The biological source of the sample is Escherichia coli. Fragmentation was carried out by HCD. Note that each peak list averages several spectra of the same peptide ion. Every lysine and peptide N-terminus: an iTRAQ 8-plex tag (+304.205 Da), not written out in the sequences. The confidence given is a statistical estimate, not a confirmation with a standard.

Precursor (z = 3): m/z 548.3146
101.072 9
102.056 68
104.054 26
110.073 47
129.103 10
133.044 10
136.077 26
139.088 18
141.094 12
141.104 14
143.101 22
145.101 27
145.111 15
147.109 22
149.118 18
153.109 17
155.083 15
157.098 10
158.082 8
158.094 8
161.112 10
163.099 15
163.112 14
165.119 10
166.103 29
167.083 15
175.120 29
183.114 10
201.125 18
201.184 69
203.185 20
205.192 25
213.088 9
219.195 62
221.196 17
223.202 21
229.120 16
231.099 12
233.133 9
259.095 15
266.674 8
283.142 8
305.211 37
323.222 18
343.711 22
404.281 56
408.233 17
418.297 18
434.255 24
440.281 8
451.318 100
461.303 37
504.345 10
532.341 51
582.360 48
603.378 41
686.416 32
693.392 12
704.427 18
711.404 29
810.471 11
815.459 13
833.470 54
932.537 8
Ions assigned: 451.32 [y1 +K], 582.36 [y2 +M], 711.40 [y3 +E], 810.47 [y4 +V], 404.28 [b1 +V], 461.30 [b2 +G], 532.34 [b3 +A], 603.38 [b4 +A], 704.43 [b5 +T], 833.47 [b6 +E], 932.54 [b7 +V], 693.39 [y3-H2O], 686.42 [b5-H2O], 815.46 [b6-H2O], 504.35 [a3], 102.06 [immonium E], 104.05 [immonium M], 305.21 [tag ion]
First choice: VGAATEVEMK (very high, 99%)
Modifications: only the fixed ones
Monoisotopic mass: 1641.9221 Da
Intensity explained: 43%
Backbone bonds with an ion: 9 of 9
Organism: Escherichia coli
Residues whose order the peaks leave open: none